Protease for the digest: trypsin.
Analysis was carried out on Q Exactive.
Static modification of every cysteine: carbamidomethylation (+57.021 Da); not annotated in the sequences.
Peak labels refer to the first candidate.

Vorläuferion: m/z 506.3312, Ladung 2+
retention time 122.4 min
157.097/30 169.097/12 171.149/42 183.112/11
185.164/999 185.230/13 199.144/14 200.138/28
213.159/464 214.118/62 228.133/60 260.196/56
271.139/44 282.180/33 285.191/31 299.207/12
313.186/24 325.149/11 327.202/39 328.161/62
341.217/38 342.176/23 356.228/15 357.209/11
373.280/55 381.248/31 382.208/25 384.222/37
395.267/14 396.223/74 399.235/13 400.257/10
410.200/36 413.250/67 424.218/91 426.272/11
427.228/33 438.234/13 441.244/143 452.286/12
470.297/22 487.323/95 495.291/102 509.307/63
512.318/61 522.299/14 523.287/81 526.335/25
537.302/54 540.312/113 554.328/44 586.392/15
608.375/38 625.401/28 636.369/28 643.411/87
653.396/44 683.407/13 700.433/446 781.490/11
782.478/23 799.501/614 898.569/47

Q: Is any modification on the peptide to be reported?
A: Negative.

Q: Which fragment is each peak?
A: 260.196 -> y2; 373.280 -> y3; 487.323 -> y4; 586.392 -> y5; 643.411 -> y6; 700.433 -> y7; 799.501 -> y8; 400.257 -> y8²⁺; 898.569 -> y9; 213.159 -> b2; 426.272 -> b5; 470.297 -> y4-NH3; 683.407 -> y7-NH3; 782.478 -> y8-NH3; 185.164 -> a2; 157.097 -> int(VG); 171.149 -> int(VV-CO); 199.144 -> int(VV); 200.138 -> int(NL-CO); 214.118 -> int(VN); 228.133 -> int(NL); 271.139 -> int(GVN); 313.186 -> int(VVGG); 327.202 -> int(VNL); 328.161 -> int(GGVN); 341.217 -> int(NLI); 384.222 -> int(GVNL)

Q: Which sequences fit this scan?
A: LVVGGVNLIK [high, 99%]